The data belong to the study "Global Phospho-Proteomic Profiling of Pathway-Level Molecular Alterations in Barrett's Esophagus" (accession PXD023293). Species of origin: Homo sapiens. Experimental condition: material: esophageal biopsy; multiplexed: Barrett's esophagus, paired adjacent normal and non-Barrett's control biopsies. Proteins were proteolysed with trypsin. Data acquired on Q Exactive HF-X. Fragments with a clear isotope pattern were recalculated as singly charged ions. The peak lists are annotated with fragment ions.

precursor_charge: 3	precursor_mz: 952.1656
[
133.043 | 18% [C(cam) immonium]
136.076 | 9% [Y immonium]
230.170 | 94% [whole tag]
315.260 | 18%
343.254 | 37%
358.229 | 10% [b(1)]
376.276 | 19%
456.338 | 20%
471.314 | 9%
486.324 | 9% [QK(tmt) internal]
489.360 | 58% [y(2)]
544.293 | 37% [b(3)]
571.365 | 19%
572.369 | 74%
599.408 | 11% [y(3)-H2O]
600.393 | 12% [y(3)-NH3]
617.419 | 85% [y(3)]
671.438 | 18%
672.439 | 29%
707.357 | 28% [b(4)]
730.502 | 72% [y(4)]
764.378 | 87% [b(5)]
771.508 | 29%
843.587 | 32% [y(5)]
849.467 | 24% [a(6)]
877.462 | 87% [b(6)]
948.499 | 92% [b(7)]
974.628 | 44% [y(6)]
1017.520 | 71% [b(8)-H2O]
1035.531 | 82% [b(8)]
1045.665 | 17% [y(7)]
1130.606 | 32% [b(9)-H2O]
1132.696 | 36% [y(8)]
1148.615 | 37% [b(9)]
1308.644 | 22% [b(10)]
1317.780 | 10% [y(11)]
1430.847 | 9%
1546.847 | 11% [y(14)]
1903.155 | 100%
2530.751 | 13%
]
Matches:
1. (tmt)-QGEYGLASIC(cam)N(deam)GGGGASAMLIQK(tmt)L [fairly confident, 85%]
Molecular formula: C117[13C]8H206N30[15N]2O39S2; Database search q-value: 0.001; Protein match: Acetyl-CoA acetyltransferase, mitochondrial (ACAT1, P24752); Organism: Homo sapiens; Precursor neutral mass: 2853.475 Da; Residues the ladder does not order: G2-E3, N11-G13, G14-A16, K23-L24